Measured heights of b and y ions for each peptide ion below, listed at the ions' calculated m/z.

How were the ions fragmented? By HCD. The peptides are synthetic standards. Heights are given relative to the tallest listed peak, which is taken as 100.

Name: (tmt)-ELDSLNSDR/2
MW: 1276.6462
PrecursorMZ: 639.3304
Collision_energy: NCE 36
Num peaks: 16
175.119 100 y1+
290.146 4 y2+
359.213 35 b1+
377.178 6 y3+
472.297 15 b2+
491.221 6 y4+
587.324 90 b3+
604.305 6 y5+
674.356 46 b4+
691.337 93 y6+
787.440 31 b5+
806.364 16 y7+
901.483 21 b6+
919.448 30 y8+
988.515 7 b7+
1103.542 50 b8+

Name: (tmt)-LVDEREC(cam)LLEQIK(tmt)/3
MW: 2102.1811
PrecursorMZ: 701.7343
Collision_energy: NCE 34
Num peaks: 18
343.254 14 b1+
376.276 29 y1+
421.750 3 b5++
442.323 3 b2+
486.272 3 b6++
489.360 11 y2+
557.350 60 b3+
617.418 11 y3+
622.829 6 b8++
679.371 6 b9++
709.405 9 y9++
743.892 14 b10++
746.461 11 y4+
773.927 100 y10++
807.922 9 b11++
859.545 6 y5+
864.464 6 b12++
880.974 9 y12++

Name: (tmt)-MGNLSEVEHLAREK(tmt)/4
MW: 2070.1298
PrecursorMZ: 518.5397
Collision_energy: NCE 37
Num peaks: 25
328.205 8 y6+++
331.213 1 y3++
361.211 7 b1+
366.732 7 y4++
371.219 2 y7+++
376.276 12 y1+
404.242 4 y8+++
418.232 14 b2+
423.274 15 y5++
476.267 4 y10+++
491.803 48 y6++
505.318 5 y2+
532.275 100 b3+
556.325 54 y7++
605.859 62 y8++
645.359 26 b4+
670.380 50 y9++
713.896 58 y10++
732.391 10 b5+
770.438 2 y11++
845.541 2 y5+
855.970 1 y13++
861.434 16 b6+
960.502 2 b7+
1089.545 2 b8+

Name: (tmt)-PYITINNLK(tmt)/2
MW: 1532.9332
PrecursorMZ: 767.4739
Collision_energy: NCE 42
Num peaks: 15
327.223 8 b1+
376.276 87 y1+
489.360 24 y2+
490.286 100 b2+
603.370 50 b3+
604.366 18 y8++
704.418 38 b4+
717.446 23 y4+
817.502 8 b5+
830.530 9 y5+
931.577 19 y6+
1044.661 3 y7+
1045.588 7 b7+
1158.672 2 b8+
1207.725 2 y8+

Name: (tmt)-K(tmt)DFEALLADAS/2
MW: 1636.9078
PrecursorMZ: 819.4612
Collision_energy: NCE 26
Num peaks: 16
177.087 2 y2+
292.114 1 y3+
363.151 1 y4+
476.235 2 y5+
525.305 13 b5++
581.847 45 b6++
587.428 1 b1+
638.389 63 b7++
673.908 43 b8++
702.455 4 b2+
731.421 100 b9++
766.940 41 b10++
978.566 1 b4+
1049.603 2 b5+
1162.687 3 b6+
1275.771 2 b7+

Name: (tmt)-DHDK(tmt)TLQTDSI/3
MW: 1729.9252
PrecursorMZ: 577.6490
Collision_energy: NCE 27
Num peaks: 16
132.102 16 y1+
219.134 49 y2+
299.145 2 b3++
334.161 5 y3+
345.197 5 b1+
435.209 13 y4+
477.774 18 b4++
482.256 2 b2+
563.267 10 y5+
584.840 92 b6++
597.283 5 b3+
648.869 100 b7++
676.351 2 y6+
699.393 30 b8++
756.907 92 b9++
800.423 48 b10++

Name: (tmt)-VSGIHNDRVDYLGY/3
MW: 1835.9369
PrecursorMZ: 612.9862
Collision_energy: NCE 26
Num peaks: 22
182.081 59 y1+
239.103 76 y2+
329.239 2 b1+
352.187 6 y3+
362.221 15 b5++
419.243 4 b6++
473.292 4 b3+
476.756 4 b7++
515.250 2 y4+
554.807 4 b8++
586.376 20 b4+
604.341 5 b9++
626.291 7 y10++
661.854 59 b10++
723.435 1 b5+
743.386 100 b11++
799.928 89 b12++
828.439 67 b13++
885.446 2 y7+
952.505 1 b7+
1000.473 2 y8+
1114.516 7 y9+

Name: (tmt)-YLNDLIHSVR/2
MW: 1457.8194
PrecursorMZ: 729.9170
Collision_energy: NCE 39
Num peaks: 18
175.119 54 y1+
274.187 7 y2+
361.219 15 y3+
393.234 44 b1+
498.278 16 y4+
506.318 18 b2+
549.811 11 b7++
593.327 18 b8++
611.362 7 y5+
620.361 13 b3+
724.446 70 y6+
735.387 100 b4+
839.473 9 y7+
848.472 63 b5+
953.516 18 y8+
961.556 52 b6+
1066.600 22 y9+
1098.615 6 b7+

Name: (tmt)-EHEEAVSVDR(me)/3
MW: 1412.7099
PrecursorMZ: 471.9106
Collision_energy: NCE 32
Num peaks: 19
189.135 26 y1+
248.639 20 b2++
304.162 6 y2+
313.161 48 b3++
359.213 14 b1+
377.682 100 b4++
403.230 11 y3+
413.201 76 b5++
462.735 4 b6++
490.262 83 y4+
496.272 49 b2+
506.251 1 b7++
589.330 37 y5+
625.314 10 b3+
660.367 34 y6+
754.357 8 b4+
789.410 16 y7+
825.394 11 b5+
918.453 3 y8+

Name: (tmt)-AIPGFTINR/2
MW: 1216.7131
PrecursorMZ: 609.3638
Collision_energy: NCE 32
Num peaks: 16
175.119 19 y1+
289.162 2 y2+
301.207 49 b1+
402.246 2 y3+
402.722 2 y7++
414.291 69 b2+
503.294 2 y4+
568.366 7 b4+
650.362 1 y5+
707.383 4 y6+
715.434 12 b5+
804.436 100 y7+
816.482 22 b6+
917.520 18 y8+
929.566 8 b7+
1043.609 10 b8+

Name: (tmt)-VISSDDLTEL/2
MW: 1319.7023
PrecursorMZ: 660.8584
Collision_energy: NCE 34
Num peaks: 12
132.102 6 y1+
261.145 5 y2+
329.239 10 b1+
362.192 4 y3+
442.323 19 b2+
529.355 11 b3+
616.387 7 b4+
731.414 19 b5+
846.441 100 b6+
959.525 29 b7+
1060.572 13 b8+
1189.615 2 b9+

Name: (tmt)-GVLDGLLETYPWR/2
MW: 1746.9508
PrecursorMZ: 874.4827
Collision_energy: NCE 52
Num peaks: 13
175.119 59 y1+
287.192 100 b1+
361.198 4 y2+
386.260 51 b2+
458.251 15 y3+
499.344 15 b3+
614.371 42 b4+
621.314 4 y4+
671.393 44 b5+
722.362 3 y5+
784.477 18 b6+
897.561 2 b7+
1134.594 1 y9+